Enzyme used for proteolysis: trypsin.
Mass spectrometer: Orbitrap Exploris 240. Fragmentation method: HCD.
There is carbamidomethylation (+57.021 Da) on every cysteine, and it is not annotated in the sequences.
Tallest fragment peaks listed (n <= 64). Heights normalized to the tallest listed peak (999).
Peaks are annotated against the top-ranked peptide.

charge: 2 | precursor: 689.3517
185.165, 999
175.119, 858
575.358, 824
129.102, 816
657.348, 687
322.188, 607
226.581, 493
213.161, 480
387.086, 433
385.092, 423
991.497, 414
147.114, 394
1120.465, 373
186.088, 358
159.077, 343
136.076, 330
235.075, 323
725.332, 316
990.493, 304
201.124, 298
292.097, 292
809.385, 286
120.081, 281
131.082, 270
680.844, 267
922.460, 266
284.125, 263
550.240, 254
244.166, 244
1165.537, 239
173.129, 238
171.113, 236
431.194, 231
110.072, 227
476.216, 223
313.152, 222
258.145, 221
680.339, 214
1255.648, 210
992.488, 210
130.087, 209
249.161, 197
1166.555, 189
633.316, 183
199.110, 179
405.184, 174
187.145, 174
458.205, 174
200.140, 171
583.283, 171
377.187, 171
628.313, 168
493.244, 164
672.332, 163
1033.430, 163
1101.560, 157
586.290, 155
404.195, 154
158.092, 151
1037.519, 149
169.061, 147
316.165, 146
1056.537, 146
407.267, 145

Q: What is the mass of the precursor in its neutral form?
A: 1376.689 Da, obtained as 2 × (m/z − 1.00728).

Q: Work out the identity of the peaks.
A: 185.165 -> a2, 175.119 -> y1, 322.188 -> y2, 213.161 -> b2, 809.385 -> y6, 120.081 -> imm(F), 680.844 -> parent-NH3(2+), 922.460 -> y7, 1165.537 -> y9, 680.339 -> y5, 583.283 -> y9(2+), 158.092 -> y1-NH3, 1056.537 -> b9

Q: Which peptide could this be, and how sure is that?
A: LVENLEKDDFR
Confidence in the match: 0.99
Apparently also in the isolation window: SAVSSCEAYFEK/2 at m/z 689.31, with 147.114 -> y1, 159.077 -> b2, 258.145 -> b3, 586.290 -> y4, 1033.430 -> y8, 1120.465 -> y9